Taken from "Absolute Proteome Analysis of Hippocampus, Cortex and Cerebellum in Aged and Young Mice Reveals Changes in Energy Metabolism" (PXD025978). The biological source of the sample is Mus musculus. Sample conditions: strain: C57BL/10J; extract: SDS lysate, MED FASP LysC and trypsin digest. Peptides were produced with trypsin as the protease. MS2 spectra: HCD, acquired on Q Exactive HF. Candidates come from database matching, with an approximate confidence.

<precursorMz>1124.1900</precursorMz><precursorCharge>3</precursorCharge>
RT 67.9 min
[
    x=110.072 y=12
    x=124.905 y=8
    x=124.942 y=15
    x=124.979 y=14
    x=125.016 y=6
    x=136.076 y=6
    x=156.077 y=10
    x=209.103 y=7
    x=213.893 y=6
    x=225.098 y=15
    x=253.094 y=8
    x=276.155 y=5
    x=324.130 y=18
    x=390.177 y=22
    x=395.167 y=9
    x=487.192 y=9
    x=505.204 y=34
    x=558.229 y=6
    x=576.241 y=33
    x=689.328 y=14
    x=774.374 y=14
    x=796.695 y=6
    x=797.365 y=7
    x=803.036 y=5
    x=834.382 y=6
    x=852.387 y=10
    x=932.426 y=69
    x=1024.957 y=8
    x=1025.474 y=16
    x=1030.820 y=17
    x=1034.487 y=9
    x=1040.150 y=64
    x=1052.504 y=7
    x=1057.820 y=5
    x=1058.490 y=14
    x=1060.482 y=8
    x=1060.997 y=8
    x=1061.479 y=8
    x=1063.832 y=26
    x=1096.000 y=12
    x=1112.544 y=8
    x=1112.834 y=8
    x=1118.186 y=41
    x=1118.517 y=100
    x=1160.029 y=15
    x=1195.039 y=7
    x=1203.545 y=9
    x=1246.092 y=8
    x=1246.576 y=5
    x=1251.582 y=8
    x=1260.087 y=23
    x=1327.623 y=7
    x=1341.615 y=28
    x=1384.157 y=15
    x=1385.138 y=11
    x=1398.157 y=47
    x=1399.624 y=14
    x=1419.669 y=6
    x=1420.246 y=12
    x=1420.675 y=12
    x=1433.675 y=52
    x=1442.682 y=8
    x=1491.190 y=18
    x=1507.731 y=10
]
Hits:
1) RAEMNGLAAQGRYEGSGDGGAAAQSLYIAN(+0.98)HAY (90%)
Elemental formula: C142H216N44O50S
Error: +1.5 ppm
Bond coverage: 13 of 32
Source protein: Fructose-bisphosphate aldolase C (Aldoc, P05063)
Precursor neutral mass: 3369.548 Da
Order not shown by the fragments: R1-N5, G6-E14, G15-D18, G19-A21, H31-Y33
Matched peaks:
- H immonium, 110.072
- Y immonium, 136.076
- internal HA, 209.103
- internal N(+0.98)H-28, 225.098
- internal N(+0.98)H, 253.094
- internal AN(+0.98)H, 324.130
- y3, 390.177
- internal AN(+0.98)HA, 395.167
- y4-18, 487.192
- y4, 505.204
- y5, 576.241
- y6, 689.328
- b14(2+), 774.374
- y7, 852.387
- b18(2+), 932.426
- b21(2+), 1024.957
- b10-17, 1025.474
- y9-18, 1034.487
- y9, 1052.504
- b22(2+), 1060.482
- b23(2+), 1096.000
- precursor-18(3+), 1118.186
- precursor-17(3+), 1118.517
- b24(2+), 1160.029
- b25-17(2+), 1195.039
- b25(2+), 1203.545
- b26(2+), 1260.087
- b27(2+), 1341.615
- y28(2+), 1385.138
- b28(2+), 1398.157
- b29(2+), 1433.675
- b30(2+), 1491.190
- y15, 1507.731